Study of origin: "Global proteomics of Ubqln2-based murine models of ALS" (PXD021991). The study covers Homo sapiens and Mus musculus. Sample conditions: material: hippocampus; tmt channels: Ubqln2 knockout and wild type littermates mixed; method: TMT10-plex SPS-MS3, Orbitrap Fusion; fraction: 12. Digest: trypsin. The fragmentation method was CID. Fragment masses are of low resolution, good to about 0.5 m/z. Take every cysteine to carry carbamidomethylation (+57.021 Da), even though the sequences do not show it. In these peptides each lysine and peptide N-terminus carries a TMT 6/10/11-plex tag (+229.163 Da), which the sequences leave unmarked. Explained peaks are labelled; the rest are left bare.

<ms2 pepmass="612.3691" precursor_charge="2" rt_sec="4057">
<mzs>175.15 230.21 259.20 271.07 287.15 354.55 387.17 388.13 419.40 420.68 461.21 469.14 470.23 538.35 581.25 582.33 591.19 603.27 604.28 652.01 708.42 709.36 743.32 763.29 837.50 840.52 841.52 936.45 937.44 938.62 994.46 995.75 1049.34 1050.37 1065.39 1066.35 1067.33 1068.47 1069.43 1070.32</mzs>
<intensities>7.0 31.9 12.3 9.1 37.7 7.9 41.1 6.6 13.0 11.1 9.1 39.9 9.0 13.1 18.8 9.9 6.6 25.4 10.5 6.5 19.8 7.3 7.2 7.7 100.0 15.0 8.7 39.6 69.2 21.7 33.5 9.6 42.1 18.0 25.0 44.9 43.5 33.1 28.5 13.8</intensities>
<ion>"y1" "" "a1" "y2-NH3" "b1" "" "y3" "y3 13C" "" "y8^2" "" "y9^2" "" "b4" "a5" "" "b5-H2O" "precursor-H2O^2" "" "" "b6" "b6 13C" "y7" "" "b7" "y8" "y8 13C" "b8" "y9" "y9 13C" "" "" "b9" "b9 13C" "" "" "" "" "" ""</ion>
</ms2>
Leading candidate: GPPGAVEVIR 99%
PTMs: only the fixed ones
Monoisotopic mass: 1222.7237 Da
Intensity explained: 63%
Stretches of unproven order: A5-V6